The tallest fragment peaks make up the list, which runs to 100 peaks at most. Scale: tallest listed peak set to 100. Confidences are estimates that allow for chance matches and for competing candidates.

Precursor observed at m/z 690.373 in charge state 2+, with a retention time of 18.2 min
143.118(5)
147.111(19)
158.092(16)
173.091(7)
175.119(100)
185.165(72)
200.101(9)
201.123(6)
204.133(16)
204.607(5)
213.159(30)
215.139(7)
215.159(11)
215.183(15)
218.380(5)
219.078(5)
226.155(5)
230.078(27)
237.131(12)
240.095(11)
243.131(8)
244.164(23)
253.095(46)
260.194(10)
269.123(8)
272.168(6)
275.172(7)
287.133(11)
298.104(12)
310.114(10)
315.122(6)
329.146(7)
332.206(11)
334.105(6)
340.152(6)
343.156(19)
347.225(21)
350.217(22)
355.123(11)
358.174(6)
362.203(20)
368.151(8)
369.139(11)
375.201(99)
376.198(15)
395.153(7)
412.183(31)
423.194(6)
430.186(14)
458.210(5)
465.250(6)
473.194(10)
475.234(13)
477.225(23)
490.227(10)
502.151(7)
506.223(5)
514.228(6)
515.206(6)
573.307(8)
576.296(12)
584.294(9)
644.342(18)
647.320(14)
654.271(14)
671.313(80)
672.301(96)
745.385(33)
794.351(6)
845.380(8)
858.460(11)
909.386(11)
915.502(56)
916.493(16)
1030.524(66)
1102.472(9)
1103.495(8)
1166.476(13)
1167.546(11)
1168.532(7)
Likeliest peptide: LVHDGLTAQQAAR
Conf.: firm
PTMs: none
Molecular formula: C58H98N20O19
Matched intensity: 32%
Bond coverage: 7 of 12
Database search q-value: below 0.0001
Measured neutral mass: 1378.731 Da
Residues the ladder does not order: L1-V2, G5-L6, Q9-A12
Fragment ions:
y1-NH3	158.092
y1	175.119
a2	185.165
b2	213.159
HDG internal	310.114
b3-H2O	332.206
b3	350.217
HDGL internal	423.194
b4	465.250
y5	573.307
y11^2+	584.294
y6	644.342
y7	745.385
y9	915.502
y10	1030.524
Likely interfering peptide: VIEQDM(ox)AVDSAGK (2+), giving y1 147.111, y2 204.133, y3 275.172, y4 362.203, y5 477.225, y6 576.296

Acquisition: The biological material was derived from Mycobacterium tuberculosis. Experimental condition: material: cells; medium: Middlebrook 7H9 with OADC; extract: whole-cell lysate, in-gel trypsin digest. The enzyme used for digestion was trypsin. Instrument: Q Exactive.